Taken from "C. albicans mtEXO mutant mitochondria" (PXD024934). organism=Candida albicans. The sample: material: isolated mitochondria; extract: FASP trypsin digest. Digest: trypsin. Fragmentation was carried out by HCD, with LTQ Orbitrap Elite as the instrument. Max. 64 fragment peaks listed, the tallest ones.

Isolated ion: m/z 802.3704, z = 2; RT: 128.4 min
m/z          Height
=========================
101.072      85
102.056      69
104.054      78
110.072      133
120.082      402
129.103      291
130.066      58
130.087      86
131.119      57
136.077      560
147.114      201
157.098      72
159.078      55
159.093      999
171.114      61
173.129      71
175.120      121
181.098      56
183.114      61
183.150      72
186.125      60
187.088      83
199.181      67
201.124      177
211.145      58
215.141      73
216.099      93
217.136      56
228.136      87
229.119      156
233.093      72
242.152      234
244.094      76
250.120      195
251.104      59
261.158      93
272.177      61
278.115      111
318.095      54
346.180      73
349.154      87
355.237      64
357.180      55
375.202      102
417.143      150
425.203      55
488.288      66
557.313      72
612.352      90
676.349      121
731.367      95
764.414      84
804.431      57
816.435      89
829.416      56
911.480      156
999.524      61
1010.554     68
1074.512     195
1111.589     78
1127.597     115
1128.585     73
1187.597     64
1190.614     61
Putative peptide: DDWIDDLNELNNK
Assignment confidence: very strong
PTMs: none
Formula: C68H102N18O27
Calculated mass: 1602.7162 Da
Error: +6.3 ppm
Share of listed intensity explained: 32%
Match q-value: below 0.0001
Residues the ladder does not order: D1-W3, D5-L7, N8-E9
Fragment ions:
102.056,immonium E
129.103,y1-H2O
130.087,y1-NH3
147.114,y1
159.093,immonium W
261.158,y2
357.180,y6-H2O^2
375.202,y3
417.143,b3
488.288,y4
731.367,y6
1074.512,y9
1187.597,y10